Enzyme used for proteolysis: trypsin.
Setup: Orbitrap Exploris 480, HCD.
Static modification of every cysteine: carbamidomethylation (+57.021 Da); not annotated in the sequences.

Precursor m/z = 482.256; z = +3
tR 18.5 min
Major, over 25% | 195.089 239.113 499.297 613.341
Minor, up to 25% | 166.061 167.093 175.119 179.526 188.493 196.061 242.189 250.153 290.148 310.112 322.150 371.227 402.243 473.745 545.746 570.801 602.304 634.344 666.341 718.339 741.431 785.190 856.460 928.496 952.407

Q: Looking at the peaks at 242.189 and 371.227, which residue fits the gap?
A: A difference of 129.038 is observed; it matches glutamate (E), residue mass 129.043.

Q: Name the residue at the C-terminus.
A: Arginine (R).

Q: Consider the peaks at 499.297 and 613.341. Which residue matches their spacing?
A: Taking the difference yields 114.044, in agreement with asparagine (N), residue mass 114.043.

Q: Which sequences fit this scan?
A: LKEM[+15.9949]ADKNPNLR
Est. probability: 99%

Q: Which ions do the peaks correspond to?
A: y1+ = 175.119, b2+ = 242.189, y4++ = 250.153, b3+ = 371.227, y3+ = 402.243, b8++ = 473.745, y4+ = 499.297, y10++ = 602.304, y5+ = 613.341, y11-CH4SO++ = 634.344, y11++ = 666.341, y6+ = 741.431, y7+ = 856.460

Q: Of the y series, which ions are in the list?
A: y1, y3, y4, y5, y6, y7, y10 and y11.

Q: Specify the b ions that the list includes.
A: b2, b3 and b8.